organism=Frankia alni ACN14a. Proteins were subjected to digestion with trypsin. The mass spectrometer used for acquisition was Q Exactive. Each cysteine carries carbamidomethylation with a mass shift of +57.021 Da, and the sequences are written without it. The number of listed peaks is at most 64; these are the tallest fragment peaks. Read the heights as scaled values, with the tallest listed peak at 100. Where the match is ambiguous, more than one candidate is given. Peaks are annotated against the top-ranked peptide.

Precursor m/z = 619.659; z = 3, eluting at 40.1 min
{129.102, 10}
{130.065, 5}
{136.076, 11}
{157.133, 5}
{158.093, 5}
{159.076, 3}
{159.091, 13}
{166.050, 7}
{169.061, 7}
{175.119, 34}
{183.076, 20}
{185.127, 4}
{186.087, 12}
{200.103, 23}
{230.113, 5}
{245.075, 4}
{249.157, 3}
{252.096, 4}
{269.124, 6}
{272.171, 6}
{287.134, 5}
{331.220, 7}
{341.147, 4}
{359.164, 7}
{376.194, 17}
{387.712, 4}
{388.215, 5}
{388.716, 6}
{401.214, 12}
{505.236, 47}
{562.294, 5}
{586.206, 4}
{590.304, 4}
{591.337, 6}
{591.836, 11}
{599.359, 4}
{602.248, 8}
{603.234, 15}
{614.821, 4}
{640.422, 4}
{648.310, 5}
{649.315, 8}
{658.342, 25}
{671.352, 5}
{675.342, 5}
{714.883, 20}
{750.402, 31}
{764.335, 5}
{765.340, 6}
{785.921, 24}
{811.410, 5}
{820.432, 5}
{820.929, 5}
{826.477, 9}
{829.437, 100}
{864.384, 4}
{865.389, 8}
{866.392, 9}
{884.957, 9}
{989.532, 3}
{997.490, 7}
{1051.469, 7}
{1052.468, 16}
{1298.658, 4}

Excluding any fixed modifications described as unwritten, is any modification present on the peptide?
None.

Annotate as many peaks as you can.
157.133,int(AI-CO)
158.093,y1-NH3
159.076,int(SA)
159.091,immonium W
175.119,y1
183.076,b2-NH3
185.127,int(AI)
200.103,b2
230.113,int(SAA)
269.124,b3-H2O
287.134,b3
341.147,b4-NH3
401.214,y3
614.821,y10++
658.342,y11++
714.883,y12++
750.402,y13++
785.921,y14++
811.410,y7-NH3
820.432,y15-H2O++
820.929,y15-NH3++
829.437,y15++
884.957,y16-NH3++
997.490,y8-NH3
1298.658,y11-NH3

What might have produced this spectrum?
- AQSAAISTIWAAREPER - 99%